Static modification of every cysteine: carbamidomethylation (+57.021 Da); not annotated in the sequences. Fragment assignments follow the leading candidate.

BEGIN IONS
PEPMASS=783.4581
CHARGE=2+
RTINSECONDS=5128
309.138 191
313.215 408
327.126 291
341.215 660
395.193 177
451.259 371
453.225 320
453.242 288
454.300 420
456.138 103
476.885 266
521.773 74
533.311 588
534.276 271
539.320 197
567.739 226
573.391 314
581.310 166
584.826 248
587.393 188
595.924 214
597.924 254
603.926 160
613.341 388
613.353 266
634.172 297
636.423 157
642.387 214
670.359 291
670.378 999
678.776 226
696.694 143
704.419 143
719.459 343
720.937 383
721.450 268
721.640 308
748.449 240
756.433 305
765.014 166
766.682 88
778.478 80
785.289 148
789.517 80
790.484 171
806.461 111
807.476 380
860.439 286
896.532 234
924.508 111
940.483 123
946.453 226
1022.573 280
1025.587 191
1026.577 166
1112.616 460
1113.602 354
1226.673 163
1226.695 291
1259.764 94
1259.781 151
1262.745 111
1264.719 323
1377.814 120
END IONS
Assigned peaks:
| m/z | ion |
|---|---|
| 341.22 | b4 |
| 454.30 | b5 |
| 533.31 | y4 |
| 613.35 | y10 2+ |
| 670.38 | b7 |
| 896.53 | b9 |
| 1025.59 | y8 |
| 1112.62 | y9 |
| 1259.76 | b12 |
Candidates, best first: {"AGVLLSEILHLLCK": "99%"}
Formula: C71H124N18O19S
Error: +0.4 ppm
Explained intensity: 24%
Bond coverage: 7 of 13
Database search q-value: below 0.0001
From protein: Eukaryotic translation initiation factor 4 gamma 3 (EIF4G3, O43432)
Position in protein: 1352-1365
Neutral mass: 1564.902 Da

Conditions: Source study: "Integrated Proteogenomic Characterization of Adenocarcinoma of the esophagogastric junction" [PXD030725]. The sample is from Homo sapiens. Sample details: material: esophagogastric junction tissue. Peptides were produced with trypsin as the protease. The mass spectrometer was autoflex.